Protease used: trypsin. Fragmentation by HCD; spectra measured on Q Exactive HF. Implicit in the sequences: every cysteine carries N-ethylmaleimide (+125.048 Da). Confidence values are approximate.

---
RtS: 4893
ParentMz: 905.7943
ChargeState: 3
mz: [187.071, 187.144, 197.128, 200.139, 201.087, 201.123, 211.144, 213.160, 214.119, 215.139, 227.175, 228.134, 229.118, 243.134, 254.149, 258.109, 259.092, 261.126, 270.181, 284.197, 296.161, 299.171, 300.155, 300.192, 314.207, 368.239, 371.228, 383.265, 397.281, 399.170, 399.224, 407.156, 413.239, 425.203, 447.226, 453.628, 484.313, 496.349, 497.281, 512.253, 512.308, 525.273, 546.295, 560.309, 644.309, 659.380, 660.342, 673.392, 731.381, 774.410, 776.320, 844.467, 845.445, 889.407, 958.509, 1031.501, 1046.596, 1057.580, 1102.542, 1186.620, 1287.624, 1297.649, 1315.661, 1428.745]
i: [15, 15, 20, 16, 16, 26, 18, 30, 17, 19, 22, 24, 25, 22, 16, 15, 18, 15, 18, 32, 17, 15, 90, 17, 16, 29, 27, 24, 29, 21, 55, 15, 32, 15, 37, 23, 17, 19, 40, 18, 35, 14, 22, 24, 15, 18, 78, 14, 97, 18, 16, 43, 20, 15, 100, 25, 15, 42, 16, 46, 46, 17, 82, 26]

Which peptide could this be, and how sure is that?
VAEVLFDAADANAIEEVNLAYENVK[Label:13C(6)15N(2)]
Confidence in the match: firm

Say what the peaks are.
187.071 int(DA), 200.139 int(NL-CO), 201.087 int(AE), 201.123 int(EV-CO), 213.160 int(VL), 214.119 int(VN), 215.139 int(IE-CO), 228.134 int(NL), 229.118 int(EV), 243.134 int(IE), 258.109 int(DAA), 259.092 int(EE), 299.171 int(NAI), 300.155 b3, 368.239 y3, 371.228 a4, 399.224 b4, 407.156 int(YEN), 413.239 int(AEVL), 447.226 int(LFDA), 484.313 a5, 497.281 y4, 512.308 b5, 659.380 b6, 660.342 y5, 731.381 y6, 774.410 b7, 844.467 y7, 845.445 b8, 958.509 y8, 1031.501 b10, 1057.580 y9, 1102.542 b11, 1186.620 y10, 1287.624 b13, 1297.649 y11-H2O, 1315.661 y11, 1428.745 y12